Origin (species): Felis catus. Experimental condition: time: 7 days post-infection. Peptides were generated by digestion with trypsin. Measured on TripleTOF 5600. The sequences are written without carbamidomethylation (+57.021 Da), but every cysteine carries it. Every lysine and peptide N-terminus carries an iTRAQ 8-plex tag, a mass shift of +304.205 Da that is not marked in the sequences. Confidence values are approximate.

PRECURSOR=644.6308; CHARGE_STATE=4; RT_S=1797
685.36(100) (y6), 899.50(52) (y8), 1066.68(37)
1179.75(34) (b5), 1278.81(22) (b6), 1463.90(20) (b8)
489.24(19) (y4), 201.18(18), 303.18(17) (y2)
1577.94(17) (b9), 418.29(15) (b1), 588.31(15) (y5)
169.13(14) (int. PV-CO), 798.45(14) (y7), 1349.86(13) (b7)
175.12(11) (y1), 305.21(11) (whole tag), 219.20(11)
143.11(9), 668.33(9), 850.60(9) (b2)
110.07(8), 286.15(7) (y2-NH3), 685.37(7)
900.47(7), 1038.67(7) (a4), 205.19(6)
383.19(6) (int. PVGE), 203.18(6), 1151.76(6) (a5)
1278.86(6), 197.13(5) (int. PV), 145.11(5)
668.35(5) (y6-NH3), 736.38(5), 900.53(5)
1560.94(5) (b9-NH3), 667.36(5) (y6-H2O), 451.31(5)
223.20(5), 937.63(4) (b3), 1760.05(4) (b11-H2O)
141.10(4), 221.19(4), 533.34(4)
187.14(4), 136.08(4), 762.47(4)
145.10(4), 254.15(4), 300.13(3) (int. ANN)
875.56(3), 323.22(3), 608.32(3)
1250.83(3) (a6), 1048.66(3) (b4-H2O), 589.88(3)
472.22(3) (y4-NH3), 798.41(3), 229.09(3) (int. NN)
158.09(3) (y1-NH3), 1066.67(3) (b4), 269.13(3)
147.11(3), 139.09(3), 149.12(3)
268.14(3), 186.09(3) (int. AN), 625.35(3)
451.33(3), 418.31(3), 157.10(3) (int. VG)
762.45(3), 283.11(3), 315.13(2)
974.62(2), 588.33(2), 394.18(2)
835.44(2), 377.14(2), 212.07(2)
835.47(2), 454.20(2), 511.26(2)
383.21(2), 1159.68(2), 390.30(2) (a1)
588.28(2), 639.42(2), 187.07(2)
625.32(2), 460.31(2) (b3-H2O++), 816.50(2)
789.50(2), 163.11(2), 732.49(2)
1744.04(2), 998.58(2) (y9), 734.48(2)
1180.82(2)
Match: LKSELVANNVTLPVGEQR
Assignment confidence: 99%
Modified residues: only the fixed ones; Calculated mass: 2574.4955 Da; Error: -0.5 ppm; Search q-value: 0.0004; Protein match: Thymopoietin (TMPO, A0ABI7Z603); Measured neutral mass: 2574.494 Da; Residues the ladder does not order: G15-E16